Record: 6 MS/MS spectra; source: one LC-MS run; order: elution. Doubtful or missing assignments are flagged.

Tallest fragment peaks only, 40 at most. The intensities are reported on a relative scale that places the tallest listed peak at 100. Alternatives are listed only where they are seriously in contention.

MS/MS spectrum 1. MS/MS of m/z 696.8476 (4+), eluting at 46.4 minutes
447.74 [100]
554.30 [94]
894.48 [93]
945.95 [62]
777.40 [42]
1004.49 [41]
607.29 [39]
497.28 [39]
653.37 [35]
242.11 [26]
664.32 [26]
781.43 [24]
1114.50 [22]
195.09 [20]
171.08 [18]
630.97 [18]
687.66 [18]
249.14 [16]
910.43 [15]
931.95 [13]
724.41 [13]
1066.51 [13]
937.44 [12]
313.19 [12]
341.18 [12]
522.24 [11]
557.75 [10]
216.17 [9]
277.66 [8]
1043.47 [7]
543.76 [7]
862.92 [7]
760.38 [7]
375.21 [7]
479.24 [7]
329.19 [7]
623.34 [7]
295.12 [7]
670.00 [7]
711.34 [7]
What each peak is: 171.08 -> internal-P(+15.99)G; 195.09 -> b2; 242.11 -> internal-GAP(+15.99); 249.14 -> y5^2; 277.66 -> y6^2; 329.19 -> y3; 341.18 -> internal-GLP(+15.99)G; 447.74 -> y10^2; 479.24 -> b5; 497.28 -> y5; 554.30 -> y6; 607.29 -> b6; 630.97 -> b20^3; 653.37 -> y7; 664.32 -> b7; 670.00 -> y22^3; 687.66 -> b22^3; 711.34 -> b23^3; 724.41 -> y8; 760.38 -> b16^2; 777.40 -> b8; 781.43 -> y9; 862.92 -> y19^2; 894.48 -> y10; 910.43 -> b19^2; 937.44 -> b20-NH3^2; 945.95 -> b20^2; 1004.49 -> y22^2; 1066.51 -> b23^2
Call: GHNGLQGLP(+15.99)GLAGHHGDQGAP(+15.99)GAVGPAGPR
How sure: 70%
Also possible: none close

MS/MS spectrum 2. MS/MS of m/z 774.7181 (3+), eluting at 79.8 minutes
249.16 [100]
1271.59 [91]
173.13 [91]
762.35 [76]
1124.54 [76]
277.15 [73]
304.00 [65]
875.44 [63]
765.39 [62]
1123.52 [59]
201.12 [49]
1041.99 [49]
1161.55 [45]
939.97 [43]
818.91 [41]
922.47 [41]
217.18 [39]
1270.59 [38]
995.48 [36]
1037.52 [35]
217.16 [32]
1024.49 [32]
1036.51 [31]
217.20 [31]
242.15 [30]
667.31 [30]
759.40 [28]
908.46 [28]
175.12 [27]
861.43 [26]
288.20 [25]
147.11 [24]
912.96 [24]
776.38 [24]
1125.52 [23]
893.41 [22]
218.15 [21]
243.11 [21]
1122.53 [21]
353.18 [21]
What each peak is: 147.11 -> y1; 173.13 -> a2; 201.12 -> b2; 218.15 -> y2; 762.35 -> y14^2; 818.91 -> y15^2; 861.43 -> y9; 875.44 -> y16^2; 939.97 -> y17^2; 995.48 -> y18-NH3^2; 1024.49 -> y10; 1161.55 -> y11
Call: SLNQEIISQFHYSAAEGDIAK picked at isotope +1
How sure: 95%
Also possible: none close

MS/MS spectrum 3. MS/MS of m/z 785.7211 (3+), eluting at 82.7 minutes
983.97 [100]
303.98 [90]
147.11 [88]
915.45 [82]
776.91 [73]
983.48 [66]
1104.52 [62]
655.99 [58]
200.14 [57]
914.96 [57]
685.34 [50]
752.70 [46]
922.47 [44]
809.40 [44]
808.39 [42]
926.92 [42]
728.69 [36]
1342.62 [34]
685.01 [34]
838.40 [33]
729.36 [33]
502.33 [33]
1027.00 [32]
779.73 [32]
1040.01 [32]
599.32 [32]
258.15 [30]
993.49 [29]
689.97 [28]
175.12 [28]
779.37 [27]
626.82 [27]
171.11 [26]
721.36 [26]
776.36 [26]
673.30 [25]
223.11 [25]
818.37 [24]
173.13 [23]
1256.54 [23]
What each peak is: 147.11 -> y1; 171.11 -> b2; 258.15 -> y2-H2O; 502.33 -> y4; 673.30 -> b6; 685.01 -> y16^3; 685.34 -> y16^3 13C; 728.69 -> y17^3; 776.91 -> y12^2; 779.37 -> parent-H2O^3; 914.96 -> y14^2; 915.45 -> y14^2 13C; 926.92 -> b15^2; 1027.00 -> y16^2; 1040.01 -> b17^2; 1104.52 -> b18^2
Call: VAMSHFEPNEYIRYDLLEK picked at isotope +1
How sure: 99%
Also possible: none close

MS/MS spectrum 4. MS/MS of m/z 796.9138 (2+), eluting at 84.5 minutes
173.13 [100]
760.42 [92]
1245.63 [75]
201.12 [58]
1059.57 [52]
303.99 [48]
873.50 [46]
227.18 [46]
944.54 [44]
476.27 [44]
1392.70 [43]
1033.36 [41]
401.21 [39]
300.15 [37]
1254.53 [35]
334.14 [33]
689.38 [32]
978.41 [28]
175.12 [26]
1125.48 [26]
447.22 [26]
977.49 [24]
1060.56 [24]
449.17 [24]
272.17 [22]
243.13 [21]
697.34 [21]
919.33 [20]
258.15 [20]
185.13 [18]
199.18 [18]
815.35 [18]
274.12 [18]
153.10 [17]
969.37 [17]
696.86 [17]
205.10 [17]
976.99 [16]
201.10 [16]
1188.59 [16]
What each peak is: 173.13 -> a2; 185.13 -> internal-AL; 201.12 -> b2; 205.10 -> internal-FG; 243.13 -> internal-IE; 258.15 -> y2-H2O; 300.15 -> internal-DAL; 334.14 -> internal-FGE; 447.22 -> internal-IFGE; 449.17 -> internal-FGED; 476.27 -> y4; 689.38 -> y6; 696.86 -> y13^2; 760.42 -> y7; 873.50 -> y8; 944.54 -> y9; 1059.57 -> y10; 1188.59 -> y11; 1245.63 -> y12; 1392.70 -> y13
Call: SIFGEDALANVSIEK
How sure: 99%
Also possible: none close

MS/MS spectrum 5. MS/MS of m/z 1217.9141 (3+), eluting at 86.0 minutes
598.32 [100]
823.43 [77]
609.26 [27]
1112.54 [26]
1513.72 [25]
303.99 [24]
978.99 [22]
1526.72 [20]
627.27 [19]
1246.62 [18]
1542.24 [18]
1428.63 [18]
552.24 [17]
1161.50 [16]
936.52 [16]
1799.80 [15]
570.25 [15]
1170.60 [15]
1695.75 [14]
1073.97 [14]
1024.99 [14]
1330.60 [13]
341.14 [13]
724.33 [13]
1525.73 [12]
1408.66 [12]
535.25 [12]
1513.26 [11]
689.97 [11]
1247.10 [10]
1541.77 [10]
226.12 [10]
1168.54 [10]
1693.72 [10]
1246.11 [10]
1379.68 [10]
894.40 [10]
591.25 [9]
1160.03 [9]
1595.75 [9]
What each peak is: 226.12 -> internal-PQ; 341.14 -> internal-DAGP; 535.25 -> internal-PP(+15.99)GP(+15.99)PG; 552.24 -> b7-H2O; 570.25 -> b7; 598.32 -> y5; 609.26 -> b8-H2O; 627.27 -> b8; 724.33 -> b9; 823.43 -> y7; 894.40 -> b11; 936.52 -> y8; 978.99 -> y18^2; 1112.54 -> y21^2; 1161.50 -> b14; 1170.60 -> y10; 1246.11 -> y24^2; 1246.62 -> y24^2 13C; 1379.68 -> y27^2; 1428.63 -> b17; 1513.26 -> y30^2; 1541.77 -> y31^2; 1695.75 -> b20
Call: TGDAGPAGPP(+15.99)GP(+15.99)PGPP(+15.99)GPP(+15.99)GPPSGGYDLSFLPQPPQEK
How sure: 20%
Also possible: TGDAGPAGPP(+15.99)GPP(+15.99)GPP(+15.99)GP(+15.99)PGPPSGGYDLSFLPQPPQEK, 20%
Same sequence; the site is what is uncertain.

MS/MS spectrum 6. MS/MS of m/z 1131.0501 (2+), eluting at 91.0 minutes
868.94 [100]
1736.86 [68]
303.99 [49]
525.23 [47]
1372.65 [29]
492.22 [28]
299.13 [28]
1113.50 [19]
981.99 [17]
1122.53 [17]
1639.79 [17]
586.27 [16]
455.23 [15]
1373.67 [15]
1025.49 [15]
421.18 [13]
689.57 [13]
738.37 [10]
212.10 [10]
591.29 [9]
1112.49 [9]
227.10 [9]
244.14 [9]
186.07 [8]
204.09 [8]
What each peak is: 212.10 -> b2; 227.10 -> internal-PE; 299.13 -> b3; 421.18 -> y4; 492.22 -> y5; 525.23 -> b5; 591.29 -> y6; 738.37 -> y7; 868.94 -> y17^2; 981.99 -> y19^2; 1025.49 -> y20^2; 1122.53 -> parent-NH3^2; 1372.65 -> y13; 1639.79 -> y16; 1736.86 -> y17
Call: PNSPEPPAVFTGDTLFVAGC(+57.02)GK
How sure: 90%
Also possible: none close

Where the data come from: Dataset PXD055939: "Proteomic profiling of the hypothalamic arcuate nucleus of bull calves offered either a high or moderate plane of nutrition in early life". Sample origin: Bos taurus. The peptides result from digestion with trypsin. The fragmentation method was HCD, and the measurements were made on Q Exactive HF.